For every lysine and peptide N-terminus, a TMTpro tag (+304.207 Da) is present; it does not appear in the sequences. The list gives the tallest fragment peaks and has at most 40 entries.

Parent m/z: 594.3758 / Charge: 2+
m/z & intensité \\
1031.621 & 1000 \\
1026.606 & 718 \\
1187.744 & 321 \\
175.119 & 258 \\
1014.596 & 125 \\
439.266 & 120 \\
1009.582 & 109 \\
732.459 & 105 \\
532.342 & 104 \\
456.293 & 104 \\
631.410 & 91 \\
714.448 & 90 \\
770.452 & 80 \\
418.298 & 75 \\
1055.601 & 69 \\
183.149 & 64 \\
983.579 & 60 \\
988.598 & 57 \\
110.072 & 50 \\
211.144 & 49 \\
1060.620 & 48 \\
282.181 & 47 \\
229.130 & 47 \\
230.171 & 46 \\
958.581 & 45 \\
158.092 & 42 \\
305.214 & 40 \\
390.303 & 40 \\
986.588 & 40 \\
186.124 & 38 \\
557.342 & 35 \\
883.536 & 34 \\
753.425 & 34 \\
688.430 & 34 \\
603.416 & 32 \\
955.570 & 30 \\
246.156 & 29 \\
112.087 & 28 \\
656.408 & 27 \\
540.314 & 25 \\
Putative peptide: LNVTPLAR (confident, 99%)
PTMs: only the fixed ones | Monoisotopic mass: 1186.7358 Da | Error: +1.0 ppm | Bond coverage: 6 of 7 | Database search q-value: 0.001 | Protein: Acetyl-CoA acetyltransferase, mitochondrial (ACAT1, P24752) | Measured neutral mass: 1186.737 Da | Order not shown by the fragments: P5-L6
Fragment ions: imm R-NH3 (112.09), y1-NH3 (158.09), y1 (175.12), y2-NH3 (229.13), y2 (246.16), internal-PLA (282.18), cleaved tag (305.21), a1 (390.30), b1 (418.30), y4-NH3 (439.27), y4 (456.29), b2 (532.34), y5-NH3 (540.31), y5 (557.34), a3 (603.42), b3 (631.41), y6 (656.41), b4-H2O (714.45), b4 (732.46), y7-NH3 (753.43), y7 (770.45), prec (1187.74)

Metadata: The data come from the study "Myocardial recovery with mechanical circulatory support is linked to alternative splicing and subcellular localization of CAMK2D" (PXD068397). In terms of species, the sample is from Homo sapiens. The study seeks molecular signatures of myocardial recovery (reverse remodeling) after left ventricular assist device support in heart failure. Paired pre- and post-LVAD myocardial samples from responders and non-responders, plus non-failing control hearts, were profiled by RNA-seq and TMT proteomics and phosphoproteomics, with follow-up in rodent cardiomyocytes and engineered heart tissues. Digestion of the proteins employed trypsin. Mass spectrometer used: Q Exactive HF-X. Note that fragments of known charge are reported as if singly charged.